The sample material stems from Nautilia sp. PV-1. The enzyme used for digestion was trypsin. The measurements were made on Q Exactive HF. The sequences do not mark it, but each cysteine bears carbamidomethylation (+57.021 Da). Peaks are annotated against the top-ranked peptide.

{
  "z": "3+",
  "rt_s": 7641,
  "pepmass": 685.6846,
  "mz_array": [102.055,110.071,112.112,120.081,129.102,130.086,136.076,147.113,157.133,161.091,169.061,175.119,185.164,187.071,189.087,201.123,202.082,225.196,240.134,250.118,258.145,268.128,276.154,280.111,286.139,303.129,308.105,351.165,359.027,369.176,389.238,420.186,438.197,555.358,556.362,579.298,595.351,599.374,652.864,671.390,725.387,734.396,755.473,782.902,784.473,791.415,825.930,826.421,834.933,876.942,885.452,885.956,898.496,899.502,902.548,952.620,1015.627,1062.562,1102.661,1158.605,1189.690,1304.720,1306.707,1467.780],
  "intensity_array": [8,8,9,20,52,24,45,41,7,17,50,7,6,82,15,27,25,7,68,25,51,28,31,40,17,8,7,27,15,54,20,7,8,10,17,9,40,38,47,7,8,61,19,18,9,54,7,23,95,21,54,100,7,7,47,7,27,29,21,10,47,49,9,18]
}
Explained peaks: a1 = 102.055; immonium F = 120.081; y1-18 = 129.102; y1-17 = 130.086; immonium Y = 136.076; y1 = 147.113; int TS-28 = 161.091; b2-18 = 169.061; b2 = 187.071; int TS = 189.087; int VT = 201.123; int SN = 202.082; a3 = 258.145; b3-18 = 268.128; y2 = 276.154; b3 = 286.139; int TSN = 303.129; b4-18 = 369.176; y3 = 389.238; y10^2 = 595.351; y5 = 599.374; y11^2 = 652.864; y12-18^2 = 725.387; y12^2 = 734.396; y6 = 755.473; y13-17^2 = 782.902; y13^2 = 791.415; y14-18^2 = 825.930; y14-17^2 = 826.421; y14^2 = 834.933; y15-17^2 = 876.942; y15^2 = 885.452; y15^2 13C = 885.956; y7 = 902.548; y8 = 1015.627; y9 = 1102.661; y10 = 1189.690; y11 = 1304.720; y12 = 1467.780
Proposed peptide: EGVTSNYDSSIFRPLLEK (firm)
Elemental formula: C91H143N23O31 | Theoretical neutral mass: 2054.0320 Da | Mass error: -0.0 ppm | Share of listed intensity explained: 80% | Source protein: Alanine--tRNA ligase (alaS, B9L7F6) | Location: 233-250